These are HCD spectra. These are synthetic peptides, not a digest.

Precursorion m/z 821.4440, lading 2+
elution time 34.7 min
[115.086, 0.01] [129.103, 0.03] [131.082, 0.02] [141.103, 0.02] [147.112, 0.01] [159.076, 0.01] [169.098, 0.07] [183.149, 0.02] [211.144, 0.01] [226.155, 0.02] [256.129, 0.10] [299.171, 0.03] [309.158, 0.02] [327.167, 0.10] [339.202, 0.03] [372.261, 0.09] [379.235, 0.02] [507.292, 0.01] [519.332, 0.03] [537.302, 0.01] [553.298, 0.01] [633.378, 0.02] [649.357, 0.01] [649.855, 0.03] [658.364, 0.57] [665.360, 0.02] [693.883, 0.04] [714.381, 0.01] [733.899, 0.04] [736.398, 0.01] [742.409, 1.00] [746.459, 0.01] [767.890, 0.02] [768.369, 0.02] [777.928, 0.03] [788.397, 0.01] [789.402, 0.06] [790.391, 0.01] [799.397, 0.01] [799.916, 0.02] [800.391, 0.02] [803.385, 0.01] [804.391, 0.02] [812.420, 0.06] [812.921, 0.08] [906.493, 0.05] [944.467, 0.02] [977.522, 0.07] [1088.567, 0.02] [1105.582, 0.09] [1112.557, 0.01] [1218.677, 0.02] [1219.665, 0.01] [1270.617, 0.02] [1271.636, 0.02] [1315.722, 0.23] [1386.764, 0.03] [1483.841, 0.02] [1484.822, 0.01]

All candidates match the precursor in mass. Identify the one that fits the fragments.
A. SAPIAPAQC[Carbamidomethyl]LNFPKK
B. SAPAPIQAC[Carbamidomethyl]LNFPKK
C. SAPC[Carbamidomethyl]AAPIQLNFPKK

Choice B, SAPAPIQAC[Carbamidomethyl]LNFPKK.

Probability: 99%
Assignments: y13++ (742.409) | y11++ (658.364) | y11 (1315.722) | b4 (327.167) | b3 (256.129) | y3 (372.261) | y9 (1105.582) | precursor-NH3++ (812.921) | AP internal (169.098) | y8 (977.522) | y7 (906.493) | y13-NH3++ (733.899) | y12++ (693.883) | a4 (299.171) | y14++ (777.928) | y12 (1386.764) | y11-NH3++ (649.855) | PIQ internal (339.202) | y1-H2O (129.103) | y4 (519.332) | PAPI internal (379.235) | PK internal (226.155) | AP-CO internal (141.103) | y10 (1218.677) | PI-CO internal (183.149) | b4-H2O (309.158) | b12 (1270.617) | y5 (633.378) | a2 (131.082) | b7 (665.360) | y9-NH3 (1088.567) | y1 (147.112) | PI internal (211.144) | y9++ (553.298) | PAPIQ internal (507.292) | y6 (746.459) | b2 (159.076) | b8 (736.398) | b6 (537.302)